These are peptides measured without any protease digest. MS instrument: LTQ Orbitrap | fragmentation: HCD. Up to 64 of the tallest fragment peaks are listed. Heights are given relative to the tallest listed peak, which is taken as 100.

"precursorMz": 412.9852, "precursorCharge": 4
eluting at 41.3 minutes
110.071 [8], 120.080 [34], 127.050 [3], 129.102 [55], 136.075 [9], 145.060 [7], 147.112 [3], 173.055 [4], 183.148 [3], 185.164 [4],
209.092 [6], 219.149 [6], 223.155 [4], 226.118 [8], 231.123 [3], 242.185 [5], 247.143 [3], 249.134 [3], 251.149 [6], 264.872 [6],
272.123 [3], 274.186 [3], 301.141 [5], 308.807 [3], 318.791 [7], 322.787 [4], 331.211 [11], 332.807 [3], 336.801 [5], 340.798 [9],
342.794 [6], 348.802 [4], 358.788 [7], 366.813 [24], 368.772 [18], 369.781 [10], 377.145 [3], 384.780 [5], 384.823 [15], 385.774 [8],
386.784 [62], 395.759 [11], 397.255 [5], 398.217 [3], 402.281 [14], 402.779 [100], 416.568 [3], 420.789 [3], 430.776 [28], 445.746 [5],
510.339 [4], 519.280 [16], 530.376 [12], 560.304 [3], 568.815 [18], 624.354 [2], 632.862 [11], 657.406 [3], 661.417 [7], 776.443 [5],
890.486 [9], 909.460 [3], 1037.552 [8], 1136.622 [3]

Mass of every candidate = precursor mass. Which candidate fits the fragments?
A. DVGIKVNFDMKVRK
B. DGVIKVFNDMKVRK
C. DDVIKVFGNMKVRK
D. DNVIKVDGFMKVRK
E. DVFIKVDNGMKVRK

Answer: B
Totals of matched b and y ions: 12 for A, 15 for B, 5 for C, 5 for D and 5 for E.

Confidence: 0.99
Peak labels:
imm F	120.080
y1-H2O	129.102
a2	145.060
y1	147.112
b2	173.055
b3	272.123
y5²⁺	331.211
internal FND	377.145
y3	402.281
y7²⁺	445.746
y8²⁺	519.280
y4	530.376
y9-NH3²⁺	560.304
y9²⁺	568.815
y10-NH3²⁺	624.354
y10²⁺	632.862
y5	661.417
y6	776.443
y7	890.486
y8	1037.552
y9	1136.622